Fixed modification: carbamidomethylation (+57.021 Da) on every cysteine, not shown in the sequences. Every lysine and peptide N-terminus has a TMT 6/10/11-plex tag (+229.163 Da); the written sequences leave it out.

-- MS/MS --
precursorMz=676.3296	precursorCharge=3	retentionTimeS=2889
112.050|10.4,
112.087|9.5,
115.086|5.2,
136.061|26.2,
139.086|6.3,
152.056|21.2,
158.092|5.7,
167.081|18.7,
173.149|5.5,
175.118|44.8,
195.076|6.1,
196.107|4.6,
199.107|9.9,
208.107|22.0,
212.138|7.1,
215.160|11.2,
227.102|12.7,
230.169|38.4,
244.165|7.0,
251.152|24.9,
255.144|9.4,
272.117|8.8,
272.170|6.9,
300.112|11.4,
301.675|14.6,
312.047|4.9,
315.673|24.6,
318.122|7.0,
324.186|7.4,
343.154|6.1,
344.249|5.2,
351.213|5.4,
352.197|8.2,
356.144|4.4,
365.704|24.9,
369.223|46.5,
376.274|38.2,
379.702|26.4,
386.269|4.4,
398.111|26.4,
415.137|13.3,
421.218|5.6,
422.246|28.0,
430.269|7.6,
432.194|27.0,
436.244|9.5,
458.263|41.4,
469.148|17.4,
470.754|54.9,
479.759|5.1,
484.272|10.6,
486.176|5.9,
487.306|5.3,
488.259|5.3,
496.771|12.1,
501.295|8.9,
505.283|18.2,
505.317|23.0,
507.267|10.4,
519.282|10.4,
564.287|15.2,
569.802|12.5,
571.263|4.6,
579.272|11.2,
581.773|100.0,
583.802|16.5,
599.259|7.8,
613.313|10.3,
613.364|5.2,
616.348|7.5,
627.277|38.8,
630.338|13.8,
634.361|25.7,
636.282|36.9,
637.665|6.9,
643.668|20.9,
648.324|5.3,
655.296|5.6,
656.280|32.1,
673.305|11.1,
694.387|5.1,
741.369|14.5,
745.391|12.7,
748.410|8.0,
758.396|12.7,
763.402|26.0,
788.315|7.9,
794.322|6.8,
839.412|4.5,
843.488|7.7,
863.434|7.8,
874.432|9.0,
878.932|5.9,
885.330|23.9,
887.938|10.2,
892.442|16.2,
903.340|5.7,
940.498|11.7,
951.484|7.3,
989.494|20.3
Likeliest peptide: RDEQLS(ph)PEEEEK
Estimated confidence: almost certain
Could also be: none found
PTMs: phosphorylation on S6
Molecular formula: C76[13C]8H138N19[15N]2O34P
Matched intensity: 34%
From protein: Fos-related antigen 2 (FOSL2, P15408)
Protein positions: 115-126
Peaks accounted for: 376.27 (y1), 505.32 (y2), 634.36 (y3), 763.40 (y4), 892.44 (y5), 989.49 (y6), 386.27 (b1), 501.30 (b2), 251.15 (b2(2+)), 630.34 (b3), 315.67 (b3(2+)), 758.40 (b4), 379.70 (b4(2+)), 436.24 (b5(2+)), 487.31 (y2-H2O), 616.35 (y3-H2O), 745.39 (y4-H2O), 874.43 (y5-H2O), 484.27 (b2-NH3), 613.31 (b3-NH3), 741.37 (b4-NH3), 940.50 (b6-H3PO4), 470.75 (b6-H3PO4(2+)), 519.28 (b7-H3PO4(2+)), 583.80 (b8-H3PO4(2+)), 648.32 (b9-H3PO4(2+)), 643.67 (precursor-H3PO4(3+)), 356.14 (internal-PEE), 112.09 (immonium R-NH3), 230.17 (whole tag)

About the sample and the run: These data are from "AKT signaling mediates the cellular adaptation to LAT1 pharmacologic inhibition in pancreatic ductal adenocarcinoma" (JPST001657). The sample material stems from Homo sapiens. enzyme=trypsin. The data come from Q Exactive.